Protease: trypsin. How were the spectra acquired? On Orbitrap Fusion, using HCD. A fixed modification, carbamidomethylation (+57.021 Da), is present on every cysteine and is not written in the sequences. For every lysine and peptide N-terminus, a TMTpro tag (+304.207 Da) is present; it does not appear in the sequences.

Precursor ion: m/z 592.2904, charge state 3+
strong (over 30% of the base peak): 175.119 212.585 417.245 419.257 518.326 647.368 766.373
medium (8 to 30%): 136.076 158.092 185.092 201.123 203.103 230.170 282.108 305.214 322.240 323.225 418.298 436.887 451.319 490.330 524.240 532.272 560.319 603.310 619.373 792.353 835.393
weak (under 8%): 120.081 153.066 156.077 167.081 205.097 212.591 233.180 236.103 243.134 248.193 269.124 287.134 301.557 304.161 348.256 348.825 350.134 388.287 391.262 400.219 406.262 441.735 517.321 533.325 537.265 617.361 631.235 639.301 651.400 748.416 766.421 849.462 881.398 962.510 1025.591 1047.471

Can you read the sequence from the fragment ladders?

Precursor at m/z 592.2904 and 3+, hence neutral mass 1773.849 Da.

In the y series, reading runs from the C-terminus and begins at water plus a proton (19.018):
y1 175.119: +156.101 = R
y2 304.161: +129.042 = E
y3 417.245: +113.084 = L/I
y4 532.272: +115.027 = D
y5 603.310: +71.038 = A
y6 766.373: +163.063 = Y
Taking the last y ion from MH+ leaves 1008.48 = a gap (residues unknown)

b ions read from the N-terminal end; the starting point is a proton (1.007):
b1 419.257: +418.250 = N with the terminal +304.21
b2 518.326: +99.069 = V
b3 647.368: +129.042 = E
b4 748.416: +101.048 = T

Across the two ladders, b 748.416 to the complement of y 766.373: 261.07 = possibly C(+57.02) + T, or M(+15.99) + N

These steps get as far as NVET<261.07>YADLER, leaving the gaps open. I and L are not distinguished.

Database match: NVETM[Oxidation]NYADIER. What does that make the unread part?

The gap of 261.07 is M[Oxidation]N, calculated 261.078.
Its calculated mass is 1773.853 Da, and the precursor gives 1773.849.

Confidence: 99%
Ion assignments: 175.12: y_1+ +R, 304.16: y_2+ +E, 417.25: y_3+ +I, 532.27: y_4+ +D, 603.31: y_5+ +A, 766.37: y_6+ +Y, 419.26: b_1+ +N, 518.33: b_2+ +V, 647.37: b_3+ +E, 748.42: b_4+ +T, 158.09: y_1-NH3+, 287.13: y_2-NH3+, 400.22: y_3-NH3+, 391.26: a_1+, 490.33: a_2+, 619.37: a_3+, 243.13: int(IE), 350.13: int(YAD), 136.08: imm. Y, 305.21: whole tag